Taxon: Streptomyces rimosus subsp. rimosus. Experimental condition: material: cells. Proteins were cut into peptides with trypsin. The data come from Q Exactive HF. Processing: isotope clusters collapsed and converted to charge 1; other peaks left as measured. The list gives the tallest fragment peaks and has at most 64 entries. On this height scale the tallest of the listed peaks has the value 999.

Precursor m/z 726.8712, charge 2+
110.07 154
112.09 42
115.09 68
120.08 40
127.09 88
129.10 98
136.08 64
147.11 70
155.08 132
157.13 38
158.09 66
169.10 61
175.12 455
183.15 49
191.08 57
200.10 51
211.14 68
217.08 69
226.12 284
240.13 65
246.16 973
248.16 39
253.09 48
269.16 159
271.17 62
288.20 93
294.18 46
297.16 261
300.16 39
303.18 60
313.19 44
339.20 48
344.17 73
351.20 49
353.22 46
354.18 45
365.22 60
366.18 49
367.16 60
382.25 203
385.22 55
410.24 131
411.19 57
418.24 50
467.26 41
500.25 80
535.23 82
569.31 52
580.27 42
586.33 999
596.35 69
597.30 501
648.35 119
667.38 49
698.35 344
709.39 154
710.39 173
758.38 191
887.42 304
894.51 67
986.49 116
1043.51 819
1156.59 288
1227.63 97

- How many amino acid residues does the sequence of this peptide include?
  Its length is 15 residues.

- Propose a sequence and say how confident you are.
  GPAALGVEGDPQVSR
Match confidence: probable, 90%

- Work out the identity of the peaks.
  586.33 is y5; 1043.51 is y10; 175.12 is y1; 887.42 is y8; 1156.59 is y11; 226.12 is b3; 297.16 is b4; 382.25 is a5; 758.38 is y7; 269.16 is a4; 155.08 is b2; 410.24 is b5; 986.49 is y9; 1227.63 is y12; 127.09 is a2; 158.09 is y1-17; 240.13 is PAA internal; 169.10 is PA internal; 569.31 is y5-17; 353.22 is PAAL internal; 313.19 is AALG internal; 112.09 is imm R-17; 467.26 is b6

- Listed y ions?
  y1, y5, y7, y8, y9, y10, y11 and y12.

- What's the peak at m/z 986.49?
  Ion y9 is the peak at m/z 986.49: the last 9 residues (VEGDPQVSR), charge 1+.

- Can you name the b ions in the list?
  b2, b3, b4, b5 and b6.